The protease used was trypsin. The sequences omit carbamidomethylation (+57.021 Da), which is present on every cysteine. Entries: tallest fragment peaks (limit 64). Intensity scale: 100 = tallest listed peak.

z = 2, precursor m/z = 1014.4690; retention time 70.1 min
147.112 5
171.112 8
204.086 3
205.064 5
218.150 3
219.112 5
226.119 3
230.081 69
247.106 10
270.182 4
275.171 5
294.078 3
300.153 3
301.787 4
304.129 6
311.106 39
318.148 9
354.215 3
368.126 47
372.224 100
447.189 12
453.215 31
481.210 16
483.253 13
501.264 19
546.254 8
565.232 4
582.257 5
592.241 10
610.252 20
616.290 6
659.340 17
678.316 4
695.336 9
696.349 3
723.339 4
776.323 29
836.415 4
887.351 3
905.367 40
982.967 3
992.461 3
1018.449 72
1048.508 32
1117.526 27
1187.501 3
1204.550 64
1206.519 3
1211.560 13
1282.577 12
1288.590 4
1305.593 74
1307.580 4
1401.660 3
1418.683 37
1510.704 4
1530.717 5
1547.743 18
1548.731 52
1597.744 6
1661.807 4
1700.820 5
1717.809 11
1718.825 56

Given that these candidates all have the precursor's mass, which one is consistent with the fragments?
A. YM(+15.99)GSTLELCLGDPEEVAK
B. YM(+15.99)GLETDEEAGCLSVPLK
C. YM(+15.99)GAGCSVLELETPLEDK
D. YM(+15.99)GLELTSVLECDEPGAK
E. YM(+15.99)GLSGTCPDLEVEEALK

Candidate D: YM(+15.99)GLELTSVLECDEPGAK. The b and y ion matches total 6 for A, 8 for B, 4 for C, 18 for D and 6 for E.

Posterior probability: 0.99
Annotation: 372.22 is y_4, 1305.59 is y_12, 1018.45 is y_9, 1204.55 is y_11, 368.13 is b_3, 905.37 is y_8, 311.11 is b_2, 1418.68 is y_13, 453.22 is a_4, 776.32 is y_7, 1117.53 is y_10, 610.25 is b_5, 501.26 is y_5, 659.34 is b_6-CH4SO, 481.21 is b_4, 483.25 is y_5-H2O, 447.19 is int. M(+15.99)GLE, 247.11 is b_2-CH4SO, 592.24 is b_5-H2O, 318.15 is int. M(+15.99)GL, 171.11 is int. GL, 546.25 is b_5-CH4SO, 304.13 is b_3-CH4SO, 616.29 is y_6, 275.17 is y_3, 582.26 is a_5, 205.06 is int. M(+15.99)G, 147.11 is y_1, 723.34 is b_6, 226.12 is int. PGA, 887.35 is y_8-H2O, 1401.66 is y_13-NH3, 218.15 is y_2, 354.22 is y_4-H2O, 300.15 is int. GLE